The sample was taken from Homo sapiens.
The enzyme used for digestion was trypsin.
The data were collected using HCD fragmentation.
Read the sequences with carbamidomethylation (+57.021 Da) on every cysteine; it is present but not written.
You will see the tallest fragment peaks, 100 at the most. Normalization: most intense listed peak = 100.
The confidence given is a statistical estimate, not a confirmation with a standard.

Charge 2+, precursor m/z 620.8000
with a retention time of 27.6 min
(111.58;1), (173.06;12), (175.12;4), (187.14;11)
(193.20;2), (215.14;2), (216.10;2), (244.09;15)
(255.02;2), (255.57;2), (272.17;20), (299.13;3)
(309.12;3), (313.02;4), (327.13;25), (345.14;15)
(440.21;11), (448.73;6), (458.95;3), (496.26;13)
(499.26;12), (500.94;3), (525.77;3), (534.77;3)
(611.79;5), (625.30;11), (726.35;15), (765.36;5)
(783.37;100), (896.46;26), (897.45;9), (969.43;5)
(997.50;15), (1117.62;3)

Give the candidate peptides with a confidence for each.
DGATLGTESHPR (99%)

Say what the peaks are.
- 175.12: y1+
- 272.17: y2+
- 496.26: y4+
- 625.30: y5+
- 726.35: y6+
- 783.37: y7+
- 896.46: y8+
- 448.73: y8++
- 997.50: y9+
- 499.26: y9++
- 534.77: y10++
- 173.06: b2+
- 244.09: b3+
- 345.14: b4+
- 969.43: b10+
- 765.36: y7-H2O+
- 525.77: y10-H2O++
- 327.13: b4-H2O+
- 440.21: b5-H2O+
- 216.10: a3+
- 611.79: parent-H2O++
- 187.14: internal TL-CO
- 215.14: internal TL

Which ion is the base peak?
The peak at m/z 783.37 belongs to y7+, i.e. the last 7 residues (GTESHPR), charge 1+.

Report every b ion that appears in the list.
b2, b3, b4 and b10.

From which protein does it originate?
Protein sidekick-2 (SDK2, Q58EX2), residues 534 to 545.